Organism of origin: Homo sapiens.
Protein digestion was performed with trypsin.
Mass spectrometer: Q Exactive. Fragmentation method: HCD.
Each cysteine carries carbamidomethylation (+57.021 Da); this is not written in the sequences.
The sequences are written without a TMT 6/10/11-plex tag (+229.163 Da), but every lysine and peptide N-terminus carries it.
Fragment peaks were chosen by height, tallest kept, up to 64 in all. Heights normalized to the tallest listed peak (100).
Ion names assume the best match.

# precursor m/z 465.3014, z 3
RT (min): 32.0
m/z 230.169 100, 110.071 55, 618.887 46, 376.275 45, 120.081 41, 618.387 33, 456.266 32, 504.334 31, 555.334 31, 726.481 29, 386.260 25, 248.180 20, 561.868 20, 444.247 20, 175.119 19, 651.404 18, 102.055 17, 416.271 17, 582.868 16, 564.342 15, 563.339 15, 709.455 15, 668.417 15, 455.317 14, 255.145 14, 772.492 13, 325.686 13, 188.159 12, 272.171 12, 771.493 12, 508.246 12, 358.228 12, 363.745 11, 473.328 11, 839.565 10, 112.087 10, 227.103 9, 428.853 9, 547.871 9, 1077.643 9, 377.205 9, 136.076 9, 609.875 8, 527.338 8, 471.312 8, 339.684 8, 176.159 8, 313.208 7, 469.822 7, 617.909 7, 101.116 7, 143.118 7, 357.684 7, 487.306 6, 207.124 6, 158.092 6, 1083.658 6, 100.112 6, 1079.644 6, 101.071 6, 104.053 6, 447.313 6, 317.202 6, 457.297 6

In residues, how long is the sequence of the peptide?
Residues: 8.

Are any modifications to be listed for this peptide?
Negative.

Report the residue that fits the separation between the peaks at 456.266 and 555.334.
The gap is 99.068, which matches valine (V), residue mass 99.068.

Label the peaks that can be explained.
102.055 imm. E; 112.087 imm. R-17; 158.092 y1-17; 175.119 y1; 230.169 tag ion; 255.145 y2-17; 272.171 y2; 363.745 y4(2+); 456.266 b2; 469.822 y6(2+); 527.338 a3; 555.334 b3; 561.868 b6(2+); 668.417 b4; 709.455 y4-17; 726.481 y4; 839.565 y5

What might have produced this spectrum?
PEVLPKPR, probability 0.98